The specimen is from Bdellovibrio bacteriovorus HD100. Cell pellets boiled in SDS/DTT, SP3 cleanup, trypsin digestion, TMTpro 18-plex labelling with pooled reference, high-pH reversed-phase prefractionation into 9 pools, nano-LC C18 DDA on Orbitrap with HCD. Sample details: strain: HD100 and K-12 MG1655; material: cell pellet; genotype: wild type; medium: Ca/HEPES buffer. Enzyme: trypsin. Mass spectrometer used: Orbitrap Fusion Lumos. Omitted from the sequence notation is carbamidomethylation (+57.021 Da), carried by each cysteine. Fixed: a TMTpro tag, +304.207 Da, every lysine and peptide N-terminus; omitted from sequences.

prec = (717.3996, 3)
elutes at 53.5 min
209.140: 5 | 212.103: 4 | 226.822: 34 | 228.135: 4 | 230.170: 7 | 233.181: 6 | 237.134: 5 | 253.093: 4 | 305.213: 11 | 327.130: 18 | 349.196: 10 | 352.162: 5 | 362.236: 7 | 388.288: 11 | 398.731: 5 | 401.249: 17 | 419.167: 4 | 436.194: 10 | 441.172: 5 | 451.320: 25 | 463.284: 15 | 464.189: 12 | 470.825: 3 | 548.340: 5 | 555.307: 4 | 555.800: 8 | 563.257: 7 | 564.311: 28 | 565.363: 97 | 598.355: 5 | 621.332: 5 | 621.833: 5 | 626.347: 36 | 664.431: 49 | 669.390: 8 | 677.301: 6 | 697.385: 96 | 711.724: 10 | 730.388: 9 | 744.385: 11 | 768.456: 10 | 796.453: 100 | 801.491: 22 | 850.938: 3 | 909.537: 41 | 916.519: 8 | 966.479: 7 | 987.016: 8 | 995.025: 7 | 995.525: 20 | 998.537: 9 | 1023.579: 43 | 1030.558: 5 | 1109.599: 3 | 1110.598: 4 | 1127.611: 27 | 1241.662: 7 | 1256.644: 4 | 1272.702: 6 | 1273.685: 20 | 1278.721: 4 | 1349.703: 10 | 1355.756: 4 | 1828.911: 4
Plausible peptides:
1) GTYAVINPNDHVNK (confidence 99%)
Molecular formula: C83[13C]14H154N22[15N]4O28; Precursor mass error: -0.3 ppm; Explained intensity: 79%; Taxon: Bdellovibrio bacteriovorus; Observed mass: 2149.177 Da; Order not shown by the fragments: none
Marked peaks: 796.453 b5, 565.363 y2, 697.385 b4, 664.431 y3, 1023.579 b7, 909.537 b6, 626.347 b3, 564.311 y7²⁺, 1127.611 y7, 451.320 y1, 801.491 y4, 327.130 int PND, 401.249 y4²⁺, 463.284 b2, 464.189 int PNDH, 305.213 whole tag, 768.456 a5, 1349.703 b10, 711.724 precursor-NH3³⁺, 916.519 y5, 555.800 y7-NH3²⁺, 669.390 a4, 362.236 b1, 563.257 int PNDHV, 1241.662 y8, 677.301 int PNDHVN, 598.355 a3, 237.134 int HV, 548.340 y2-NH3, 621.833 y8²⁺ 13C, 621.332 y8²⁺, 352.162 int DHV, 1030.558 y6, 209.140 int HV-CO, 441.172 int NPND, 555.307 y7-H2O²⁺, 228.135 int IN, 1110.598 y7-H2O 13C, 212.103 int NP, 253.093 int DH, 1109.599 y7-H2O